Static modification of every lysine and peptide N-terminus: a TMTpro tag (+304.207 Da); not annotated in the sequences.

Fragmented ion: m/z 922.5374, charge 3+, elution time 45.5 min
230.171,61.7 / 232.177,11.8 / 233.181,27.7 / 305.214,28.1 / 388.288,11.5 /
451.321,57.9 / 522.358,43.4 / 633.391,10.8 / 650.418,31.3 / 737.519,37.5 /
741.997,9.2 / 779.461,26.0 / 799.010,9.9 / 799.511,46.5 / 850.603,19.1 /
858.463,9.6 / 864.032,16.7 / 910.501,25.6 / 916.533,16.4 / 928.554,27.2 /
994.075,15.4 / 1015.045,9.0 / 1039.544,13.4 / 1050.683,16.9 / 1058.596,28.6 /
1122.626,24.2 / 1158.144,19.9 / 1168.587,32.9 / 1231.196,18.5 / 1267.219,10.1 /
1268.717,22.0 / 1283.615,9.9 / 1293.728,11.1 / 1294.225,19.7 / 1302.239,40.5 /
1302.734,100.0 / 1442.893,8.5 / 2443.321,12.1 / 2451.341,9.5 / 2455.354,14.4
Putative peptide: KLAEKDEEMEQAK [very strong]
PTMs: only the fixed ones
Precursor error: +4.2 ppm
Matched intensity: 60%
Bond coverage: 11 of 12
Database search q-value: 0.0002
Observed mass: 2764.590 Da
Stretches of unproven order: A3-E4
Fragment matches: 305.214 tag ion, 451.321 y1, 522.358 y2, 633.391 y3-NH3, 650.418 y3, 737.519 b1, 741.997 b5++, 779.461 y4, 799.511 b6++, 850.603 b2, 858.463 y9++, 864.032 b7++, 910.501 y5, 916.533 prec-H2O+++, 928.554 b8++, 994.075 b9++, 1015.045 y12++, 1039.544 y6, 1050.683 b4, 1058.596 b10++, 1122.626 b11++, 1158.144 b12++, 1168.587 y7, 1283.615 y8

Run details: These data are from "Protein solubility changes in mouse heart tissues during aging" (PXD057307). Sample: Mus musculus. Sample details: material: heart tissue; fraction: 40. Digest: trypsin. Instrument and fragmentation method: Q Exactive HF, HCD.